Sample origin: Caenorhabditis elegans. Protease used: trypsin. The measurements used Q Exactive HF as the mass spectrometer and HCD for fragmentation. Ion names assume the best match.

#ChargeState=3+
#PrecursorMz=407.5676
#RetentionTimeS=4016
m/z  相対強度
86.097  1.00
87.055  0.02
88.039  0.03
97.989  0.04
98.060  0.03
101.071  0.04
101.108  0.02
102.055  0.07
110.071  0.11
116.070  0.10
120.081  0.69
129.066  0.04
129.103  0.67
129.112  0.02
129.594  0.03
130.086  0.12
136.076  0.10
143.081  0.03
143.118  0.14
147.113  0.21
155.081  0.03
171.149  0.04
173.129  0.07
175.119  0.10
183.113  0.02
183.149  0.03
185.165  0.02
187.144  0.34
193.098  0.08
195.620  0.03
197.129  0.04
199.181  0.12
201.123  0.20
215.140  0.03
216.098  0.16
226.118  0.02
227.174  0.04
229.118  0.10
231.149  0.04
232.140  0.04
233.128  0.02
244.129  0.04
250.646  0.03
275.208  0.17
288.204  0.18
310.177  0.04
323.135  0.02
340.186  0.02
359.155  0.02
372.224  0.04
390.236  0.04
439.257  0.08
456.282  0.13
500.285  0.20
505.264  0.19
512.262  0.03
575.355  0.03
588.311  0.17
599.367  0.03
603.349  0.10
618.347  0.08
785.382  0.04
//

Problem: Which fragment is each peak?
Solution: {"147.113": "y1 +K", "275.208": "y2 +K", "390.236": "y3 +D", "195.620": "y3++", "505.264": "y4 +D", "618.347": "y5 +I", "456.282": "b4", "603.349": "b5 +F", "129.103": "y1-H2O", "130.086": "y1-NH3", "129.594": "y2-NH3++", "372.224": "y3-H2O", "244.129": "y4-H2O++", "340.186": "b3-NH3", "439.257": "b4-NH3", "101.108": "a1", "575.355": "a5", "201.123": "int(VE-CO)", "229.118": "int(VE)", "359.155": "int(DDK)", "86.097": "imm L/I", "88.039": "imm D", "102.055": "imm E", "120.081": "imm F"}

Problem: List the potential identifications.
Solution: KVEVFIDDKK (99%)

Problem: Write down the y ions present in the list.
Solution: y1, y2, y3, y4 and y5.